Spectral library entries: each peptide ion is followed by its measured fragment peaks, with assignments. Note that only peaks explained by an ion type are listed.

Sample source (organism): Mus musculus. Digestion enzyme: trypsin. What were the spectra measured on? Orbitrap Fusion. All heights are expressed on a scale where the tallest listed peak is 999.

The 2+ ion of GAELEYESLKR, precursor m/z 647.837
129.066 311 b2
175.120 267 y1
215.138 105 EL-28 internal
243.133 156 EL internal
258.108 430 b3
303.215 65 y2
371.192 84 b4
398.217 74 y6(2+)
416.297 63 y3
462.746 63 y7(2+)
503.328 240 y4
519.285 148 y8(2+)
583.808 57 y9(2+)
632.372 359 y5
795.436 964 y6
906.465 124 y7-18
924.479 999 y7
1037.569 376 y8
1166.598 91 y9
Chance of being right: 0.99